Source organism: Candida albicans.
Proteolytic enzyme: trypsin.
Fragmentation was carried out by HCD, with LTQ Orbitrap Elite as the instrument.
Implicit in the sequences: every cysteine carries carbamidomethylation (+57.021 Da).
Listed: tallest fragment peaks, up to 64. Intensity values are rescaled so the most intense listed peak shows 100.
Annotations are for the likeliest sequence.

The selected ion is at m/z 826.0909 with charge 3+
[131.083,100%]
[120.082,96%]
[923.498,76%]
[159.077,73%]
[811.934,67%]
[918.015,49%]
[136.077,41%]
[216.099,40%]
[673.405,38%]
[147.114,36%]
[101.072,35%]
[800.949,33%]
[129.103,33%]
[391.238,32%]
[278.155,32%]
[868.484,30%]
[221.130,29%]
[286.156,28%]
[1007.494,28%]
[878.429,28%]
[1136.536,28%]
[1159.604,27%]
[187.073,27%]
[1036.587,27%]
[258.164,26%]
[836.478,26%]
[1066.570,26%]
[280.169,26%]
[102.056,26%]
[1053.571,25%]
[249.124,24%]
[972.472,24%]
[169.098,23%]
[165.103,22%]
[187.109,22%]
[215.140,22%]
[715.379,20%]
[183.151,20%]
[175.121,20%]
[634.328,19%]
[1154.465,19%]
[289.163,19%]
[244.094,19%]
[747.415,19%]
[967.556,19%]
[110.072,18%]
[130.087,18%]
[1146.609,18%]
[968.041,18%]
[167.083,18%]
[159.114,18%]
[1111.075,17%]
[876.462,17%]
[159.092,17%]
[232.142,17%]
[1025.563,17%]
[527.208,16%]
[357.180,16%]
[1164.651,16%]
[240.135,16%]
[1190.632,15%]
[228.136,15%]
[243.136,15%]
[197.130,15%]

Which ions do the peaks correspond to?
[(147.114, "y1+ +K"), (278.155, "y2+ +M"), (391.238, "y3+ +I"), (634.328, "y5+ +NE"), (747.415, "y6+ +L"), (876.462, "y7+ +E"), (1007.494, "y8+ +M"), (1136.536, "y9+ +E"), (1066.570, "y18++"), (1159.604, "y20++ +GE"), (159.077, "b2+ +SA"), (216.099, "b3+ +G"), (129.103, "y1-H2O+"), (130.087, "y1-NH3+"), (131.083, "a2+"), (357.180, "ELN internal"), (101.072, "immonium Q"), (102.056, "immonium E")]

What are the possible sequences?
SAGESTVRPIQTLEMELNEIMK
Estimated probability: 99%

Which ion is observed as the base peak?
The peak at m/z 131.083 is assigned to a2+, which represents the first 2 residues (SA), charge 1+, minus CO.

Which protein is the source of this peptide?
Glutamine--fructose-6-phosphate aminotransferase [isomerizing] (GFA1, P53704), residues 327 to 348.